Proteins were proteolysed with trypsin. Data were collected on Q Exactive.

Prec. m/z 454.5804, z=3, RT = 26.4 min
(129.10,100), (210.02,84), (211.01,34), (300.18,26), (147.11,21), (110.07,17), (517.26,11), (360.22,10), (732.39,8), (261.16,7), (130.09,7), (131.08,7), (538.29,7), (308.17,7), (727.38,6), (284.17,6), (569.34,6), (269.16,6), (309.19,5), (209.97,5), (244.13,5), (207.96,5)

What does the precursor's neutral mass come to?
It is 1360.719 Da, since (m/z − 1.00728) × 3 gives that value.

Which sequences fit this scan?
#1 GTKTEIDEKVNK | 99%

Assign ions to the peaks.
y1-H2O (129.10), y1-NH3 (130.09), y2(2+) (131.08), y1 (147.11), y2-NH3 (244.13), y2 (261.16), b3-H2O (269.16), y5-H2O(2+) (300.18), y5(2+) (309.19), y3 (360.22), b5 (517.26), y9(2+) (538.29), y6 (732.39)

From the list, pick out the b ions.
b5.

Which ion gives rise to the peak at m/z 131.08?
The ion at m/z 131.08 is y2(2+), corresponding to the last 2 residues (NK), charge 2+.